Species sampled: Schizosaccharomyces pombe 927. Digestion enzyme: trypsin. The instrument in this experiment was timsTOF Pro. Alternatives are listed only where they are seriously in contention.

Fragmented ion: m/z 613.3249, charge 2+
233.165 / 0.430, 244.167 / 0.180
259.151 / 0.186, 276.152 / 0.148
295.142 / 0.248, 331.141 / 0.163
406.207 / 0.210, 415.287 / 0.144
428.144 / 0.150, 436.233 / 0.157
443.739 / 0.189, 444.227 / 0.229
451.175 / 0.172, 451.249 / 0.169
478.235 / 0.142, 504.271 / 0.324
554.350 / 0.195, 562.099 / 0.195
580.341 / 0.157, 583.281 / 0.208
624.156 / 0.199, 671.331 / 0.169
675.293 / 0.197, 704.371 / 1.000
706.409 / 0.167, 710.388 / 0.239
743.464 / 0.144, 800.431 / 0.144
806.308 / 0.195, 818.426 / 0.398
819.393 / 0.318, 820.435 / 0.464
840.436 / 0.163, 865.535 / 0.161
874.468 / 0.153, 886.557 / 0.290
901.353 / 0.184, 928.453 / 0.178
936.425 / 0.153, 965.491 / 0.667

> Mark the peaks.
276.15 y2 +EK, 504.27 y4 +ID, 704.37 y6 +SI, 818.43 y7 +N, 965.49 y8 +F, 233.17 a2

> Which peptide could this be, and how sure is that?
IFFNSIIDEK (high)

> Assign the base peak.
It is y6 at m/z 704.371: the last 6 residues (SIIDEK), charge 1+.

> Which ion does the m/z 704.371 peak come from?
It is y6 at m/z 704.371: the last 6 residues (SIIDEK), charge 1+.